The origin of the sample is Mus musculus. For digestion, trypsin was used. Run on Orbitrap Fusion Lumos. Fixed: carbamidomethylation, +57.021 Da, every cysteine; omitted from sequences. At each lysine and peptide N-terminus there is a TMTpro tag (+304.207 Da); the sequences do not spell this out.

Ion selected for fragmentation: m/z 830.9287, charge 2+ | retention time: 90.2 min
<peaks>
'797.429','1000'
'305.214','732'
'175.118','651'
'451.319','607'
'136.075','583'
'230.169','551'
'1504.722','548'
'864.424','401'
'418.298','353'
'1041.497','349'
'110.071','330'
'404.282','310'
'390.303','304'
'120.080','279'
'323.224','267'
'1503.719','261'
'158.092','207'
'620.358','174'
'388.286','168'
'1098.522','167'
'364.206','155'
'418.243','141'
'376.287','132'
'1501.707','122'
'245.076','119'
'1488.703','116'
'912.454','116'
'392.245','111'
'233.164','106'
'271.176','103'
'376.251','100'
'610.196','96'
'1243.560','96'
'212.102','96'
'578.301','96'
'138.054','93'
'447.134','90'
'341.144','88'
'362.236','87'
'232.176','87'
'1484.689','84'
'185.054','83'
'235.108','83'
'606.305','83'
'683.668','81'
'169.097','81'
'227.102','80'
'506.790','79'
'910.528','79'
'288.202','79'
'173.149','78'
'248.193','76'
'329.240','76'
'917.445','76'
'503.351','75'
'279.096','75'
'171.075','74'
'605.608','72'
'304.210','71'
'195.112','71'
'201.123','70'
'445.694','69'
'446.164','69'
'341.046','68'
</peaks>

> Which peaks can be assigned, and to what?
175.12 -> y1; 288.20 -> y2; 797.43 -> y6; 912.45 -> y7; 1041.50 -> y8; 1243.56 -> y10; 418.30 -> b1; 620.36 -> b3; 864.42 -> b5; 1098.52 -> b7; 158.09 -> y1-NH3; 271.18 -> y2-NH3; 418.24 -> y3-NH3; 390.30 -> a1; 235.11 -> int YA; 245.08 -> int DE; 279.10 -> int DY; 447.13 -> int SDED; 120.08 -> imm. F; 136.08 -> imm. Y; 305.21 -> tag ion

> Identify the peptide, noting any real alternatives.
LSDEDYAQFIR (confident, 99%)